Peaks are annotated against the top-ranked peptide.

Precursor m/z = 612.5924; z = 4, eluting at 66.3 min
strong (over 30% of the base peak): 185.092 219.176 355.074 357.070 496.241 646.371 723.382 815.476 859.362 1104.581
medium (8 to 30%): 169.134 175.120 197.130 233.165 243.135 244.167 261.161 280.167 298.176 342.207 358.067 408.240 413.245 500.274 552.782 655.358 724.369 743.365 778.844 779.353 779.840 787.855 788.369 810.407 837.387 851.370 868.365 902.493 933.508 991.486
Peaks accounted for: 175.120 (y1), 646.371 (y5), 933.508 (y8), 991.486 (b8), 496.241 (b8^2), 552.782 (b9^2), 810.407 (b7-H2O), 280.167 (internal PVT-H2O), 298.176 (internal PVT)
Plausible peptides:
#1 HH[+57.0215]GPQTLYLPVTLSSIPVFQR - 15%
#2 H[+57.0215]HGPQTLYLPVTLSSIPVFQR - 15%
#3 [+57.0215]-HHGPQTLYLPVTLSSIPVFQR - 5%
#4 anything else - 65%
The fragments leave the site open.
Neutral mass: 2446.340 Da

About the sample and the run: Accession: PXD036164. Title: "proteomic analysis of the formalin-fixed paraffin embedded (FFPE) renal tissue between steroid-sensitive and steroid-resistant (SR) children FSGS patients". The sample under study is from Homo sapiens. Conditions of this sample: material: kidney biopsy, formalin-fixed paraffin-embedded; clinical group: focal segmental glomerulosclerosis (children). The proteins underwent trypsin digestion. Acquisition: HCD on Q Exactive HF.